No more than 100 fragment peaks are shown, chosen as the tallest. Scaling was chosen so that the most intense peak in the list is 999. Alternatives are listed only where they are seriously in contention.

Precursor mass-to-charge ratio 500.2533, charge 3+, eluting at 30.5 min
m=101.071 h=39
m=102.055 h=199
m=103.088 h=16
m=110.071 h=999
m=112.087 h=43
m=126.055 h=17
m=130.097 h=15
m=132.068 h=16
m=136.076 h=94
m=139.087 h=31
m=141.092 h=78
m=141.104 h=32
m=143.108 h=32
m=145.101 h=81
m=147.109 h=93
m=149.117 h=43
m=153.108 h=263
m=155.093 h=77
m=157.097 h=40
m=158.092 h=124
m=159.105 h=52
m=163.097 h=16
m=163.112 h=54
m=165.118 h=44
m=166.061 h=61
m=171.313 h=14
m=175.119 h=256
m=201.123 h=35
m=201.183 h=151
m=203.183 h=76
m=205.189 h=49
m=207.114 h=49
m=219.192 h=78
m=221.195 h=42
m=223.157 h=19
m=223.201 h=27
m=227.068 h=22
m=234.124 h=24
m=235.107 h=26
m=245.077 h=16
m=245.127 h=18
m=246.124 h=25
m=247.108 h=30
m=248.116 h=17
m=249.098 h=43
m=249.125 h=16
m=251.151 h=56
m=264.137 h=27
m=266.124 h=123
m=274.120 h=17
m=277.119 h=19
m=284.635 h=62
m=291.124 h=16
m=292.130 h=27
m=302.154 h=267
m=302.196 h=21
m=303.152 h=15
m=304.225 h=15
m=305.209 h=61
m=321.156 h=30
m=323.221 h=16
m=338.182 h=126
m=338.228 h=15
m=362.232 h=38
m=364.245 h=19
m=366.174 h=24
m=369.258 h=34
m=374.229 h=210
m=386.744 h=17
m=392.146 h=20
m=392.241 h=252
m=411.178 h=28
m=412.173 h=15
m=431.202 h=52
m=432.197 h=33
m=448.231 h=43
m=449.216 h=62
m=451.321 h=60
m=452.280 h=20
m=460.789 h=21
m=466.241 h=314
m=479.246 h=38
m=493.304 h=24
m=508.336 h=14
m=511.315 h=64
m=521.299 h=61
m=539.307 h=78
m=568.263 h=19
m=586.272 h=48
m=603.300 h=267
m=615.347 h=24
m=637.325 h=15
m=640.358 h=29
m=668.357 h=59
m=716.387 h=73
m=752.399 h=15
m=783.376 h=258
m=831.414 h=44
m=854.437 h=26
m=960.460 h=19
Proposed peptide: [iTRAQ8plex]-SFEDIHQYR
Conf.: 0.99
Other possibilities: -
Chemical formula: C60[13C]7H99N18[15N]O20; Error: -9.2 ppm; Explained intensity: 61%; Cleavages seen: 8 of 8; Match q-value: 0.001; Protein match: small monomeric GTPase (HRAS, A0A8C2S2H4); Protein's organism: Capra hircus; Precursor neutral mass: 1497.738 Da; Order taken from the database: none
Fragment annotation: 175.119 y1, 338.182 y2, 466.241 y3, 603.300 y4, 302.154 y4++, 716.387 y5, 831.414 y6, 960.460 y7, 392.241 b1, 539.307 b2, 668.357 b3, 783.376 b4, 158.092 y1-NH3, 321.156 y2-NH3, 448.231 y3-H2O, 449.216 y3-NH3, 586.272 y4-NH3, 521.299 b2-H2O, 364.245 a1, 511.315 a2, 640.358 a3, 223.157 int IH-CO, 227.068 int ED-H2O, 245.077 int ED, 249.125 int FE-CO, 251.151 int IH, 264.137 int QY-CO, 266.124 int HQ, 277.119 int FE, 292.130 int QY, 392.146 int FED, 101.071 Imm-Q, 102.055 Imm-E, 110.071 Imm-H, 112.087 Imm-R-NH3, 136.076 Imm-Y

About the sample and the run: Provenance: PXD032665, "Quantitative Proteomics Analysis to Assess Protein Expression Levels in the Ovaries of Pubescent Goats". The sample under study is from Capra hircus. Sample conditions: strain: Anhui white goat; material: ovary; itraq mix: prepubertal and pubertal ovaries. The digestion used trypsin. Instrument | Q Exactive HF.